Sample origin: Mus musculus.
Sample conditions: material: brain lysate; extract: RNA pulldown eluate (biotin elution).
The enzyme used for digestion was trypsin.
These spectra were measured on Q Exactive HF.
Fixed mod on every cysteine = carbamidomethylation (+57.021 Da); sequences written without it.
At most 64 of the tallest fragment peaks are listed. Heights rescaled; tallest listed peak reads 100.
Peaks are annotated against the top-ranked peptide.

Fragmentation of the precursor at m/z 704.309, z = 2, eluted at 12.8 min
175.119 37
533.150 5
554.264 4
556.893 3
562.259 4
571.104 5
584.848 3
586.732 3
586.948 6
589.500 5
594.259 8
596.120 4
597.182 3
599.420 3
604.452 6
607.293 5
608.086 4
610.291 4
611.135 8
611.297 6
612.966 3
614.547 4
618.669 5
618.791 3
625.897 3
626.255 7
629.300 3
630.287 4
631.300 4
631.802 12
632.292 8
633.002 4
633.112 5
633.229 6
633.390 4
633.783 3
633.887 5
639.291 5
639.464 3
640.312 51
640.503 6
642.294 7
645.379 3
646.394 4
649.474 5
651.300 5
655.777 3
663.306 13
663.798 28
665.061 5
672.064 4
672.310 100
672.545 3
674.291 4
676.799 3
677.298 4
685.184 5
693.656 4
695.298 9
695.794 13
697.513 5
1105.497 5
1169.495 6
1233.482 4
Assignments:
  175.119 y_1
  672.310 p-CH4SO²⁺
  695.298 p-H2O²⁺
  695.794 p-NH3²⁺
  1169.495 b_9-CH4SO
  1233.482 b_9
First choice: (pyro)-QREM(ox)EEQM(ox)RR
Confidence: uncertain, 60%
Lower-ranked matches: -